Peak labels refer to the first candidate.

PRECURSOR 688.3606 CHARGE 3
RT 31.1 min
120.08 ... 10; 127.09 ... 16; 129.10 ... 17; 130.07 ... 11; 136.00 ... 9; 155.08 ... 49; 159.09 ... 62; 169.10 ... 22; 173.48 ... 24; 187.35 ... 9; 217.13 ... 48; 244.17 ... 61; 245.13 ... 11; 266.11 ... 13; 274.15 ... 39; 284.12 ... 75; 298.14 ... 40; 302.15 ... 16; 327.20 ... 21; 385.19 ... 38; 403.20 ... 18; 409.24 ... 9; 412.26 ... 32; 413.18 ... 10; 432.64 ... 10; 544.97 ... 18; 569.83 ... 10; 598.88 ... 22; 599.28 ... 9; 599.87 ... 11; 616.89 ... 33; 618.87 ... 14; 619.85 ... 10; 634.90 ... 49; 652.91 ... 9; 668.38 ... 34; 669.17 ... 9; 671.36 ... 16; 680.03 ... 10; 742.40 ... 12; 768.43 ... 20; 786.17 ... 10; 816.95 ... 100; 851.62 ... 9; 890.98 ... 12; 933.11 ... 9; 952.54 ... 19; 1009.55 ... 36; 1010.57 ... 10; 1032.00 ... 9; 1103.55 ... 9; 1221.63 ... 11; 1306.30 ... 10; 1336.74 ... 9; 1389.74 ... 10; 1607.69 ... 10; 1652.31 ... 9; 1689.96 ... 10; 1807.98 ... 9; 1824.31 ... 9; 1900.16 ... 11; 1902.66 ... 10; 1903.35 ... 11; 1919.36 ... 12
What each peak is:
  244.17 y_2
  412.26 y_4
  671.36 y_6
  742.40 y_7
  952.54 y_9
  1009.55 y_10
  619.85 y_12^2+
  668.38 y_13^2+
  768.43 y_15^2+
  816.95 y_16^2+
  284.12 b_3
  599.28 b_6
  129.10 y_1-H2O
  266.11 b_3-H2O
  413.18 b_4-H2O
  298.14 int. PAE
  302.15 int. GPF
  327.20 int. PTK
  120.08 immonium F
First choice: [Acetyl]-SGPFPAEPTKGPLAMQPAPK
P(correct): 99%
Modified residues: acetylation on the N-terminus; Elemental formula: C94H147N23O27S; Theoretical neutral mass: 2062.0557 Da; Error: +2.0 ppm; Source protein: B-lymphocyte antigen CD20 (Ms4a1, P19437); Location: 2-21; Observed mass: 2062.060 Da; Residues whose order the peaks leave open: S1-P3, T9-K10, P12-L13, M15-Q16, P17-A18, P19-K20

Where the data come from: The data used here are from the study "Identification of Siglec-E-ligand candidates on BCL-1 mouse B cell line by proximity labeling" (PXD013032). The sample material stems from Mus musculus. Conditions of this sample: strain: BCL-1; material: B cell line cells; treatment: Siglec-E-Fc bait; extract: streptavidin-enriched biotinylated proteins; fraction: gel area 5. Peptides were produced with trypsin as the protease. Acquisition: HCD on Orbitrap Fusion.